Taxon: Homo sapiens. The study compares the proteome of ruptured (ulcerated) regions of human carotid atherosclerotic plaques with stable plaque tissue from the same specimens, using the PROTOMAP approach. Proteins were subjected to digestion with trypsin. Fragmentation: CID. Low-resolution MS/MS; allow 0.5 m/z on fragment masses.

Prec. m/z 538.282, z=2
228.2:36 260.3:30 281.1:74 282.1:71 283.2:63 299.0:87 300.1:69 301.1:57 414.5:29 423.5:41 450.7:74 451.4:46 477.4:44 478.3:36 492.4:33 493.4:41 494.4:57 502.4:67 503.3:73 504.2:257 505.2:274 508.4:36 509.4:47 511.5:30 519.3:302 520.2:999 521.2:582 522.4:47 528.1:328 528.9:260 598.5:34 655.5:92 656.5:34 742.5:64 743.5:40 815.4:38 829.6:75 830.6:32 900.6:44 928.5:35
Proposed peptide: SSASSGPQILK isolated at M+1
Reliability: 85%
Lower-ranked matches: another sequence or form 15%
Bonds covered: 7 of 10; Protein: Integrin alpha-5 (ITGA5, P08648)
Peak labels:
mz,ion
260.3,y2
598.5,y5
655.5,y6
742.5,y7
829.6,y8
494.4,y10 2+
477.4,b6
815.4,b9
928.5,b10
228.2,b3-H2O
656.5,y6 isotope
830.6,y8 isotope